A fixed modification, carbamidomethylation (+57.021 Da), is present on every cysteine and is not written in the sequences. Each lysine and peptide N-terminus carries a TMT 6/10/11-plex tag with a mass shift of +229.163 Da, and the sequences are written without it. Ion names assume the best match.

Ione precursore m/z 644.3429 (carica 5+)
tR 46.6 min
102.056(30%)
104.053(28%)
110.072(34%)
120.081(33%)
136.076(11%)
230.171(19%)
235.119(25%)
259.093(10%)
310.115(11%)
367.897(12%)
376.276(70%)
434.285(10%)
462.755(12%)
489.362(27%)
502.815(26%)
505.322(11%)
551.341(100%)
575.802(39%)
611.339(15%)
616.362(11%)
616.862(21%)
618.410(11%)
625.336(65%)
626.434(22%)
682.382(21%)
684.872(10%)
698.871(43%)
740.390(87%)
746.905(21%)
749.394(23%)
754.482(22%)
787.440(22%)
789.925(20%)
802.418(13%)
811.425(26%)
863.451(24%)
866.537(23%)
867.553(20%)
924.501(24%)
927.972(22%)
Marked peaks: {"imm. E": 102.056, "imm. M": 104.053, "imm. H": 110.072, "imm. F": 120.081, "intact tag": 230.171, "int(HP)": 235.119, "int(EE)": 259.093, "y7^3": 367.897, "y1": 376.276, "y5^2": 434.285, "b6^2": 462.755, "y2": 489.362, "y6^2": 502.815, "y7^2": 551.341, "b8^2": 575.802, "y8^2": 616.862, "b9^2": 625.336, "y9^2": 682.382, "b10^2": 698.871, "b11-H2O^2": 740.390, "y10^2": 746.905, "b11^2": 749.394, "y4": 754.482, "b5": 787.440, "b12-H2O^2": 789.925, "y11-H2O^2": 802.418, "y11^2": 811.425, "b13^2": 863.451, "b6": 924.501, "b14^2": 927.972}
Putative IDs:
- TEVVEHPEVFTVEEMMPHIQHLK, 0.99
PTMs: only the fixed ones
Formula: C139[13C]8H231N33[15N]2O41S2
Error: +2.0 ppm
Explained intensity: 86%
Bond coverage: 16 of 22
Protein's organism: Rattus norvegicus
Measured neutral mass: 3216.678 Da

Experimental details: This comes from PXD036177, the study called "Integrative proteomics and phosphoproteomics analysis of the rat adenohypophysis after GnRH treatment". Organism(s): Rattus norvegicus. The sample: material: adenohypophysis; multiplexed conditions: negative control and GnRH (gonadorelin) treated. Protease for the digest: trypsin. Run on Q Exactive HF, fragmented with HCD.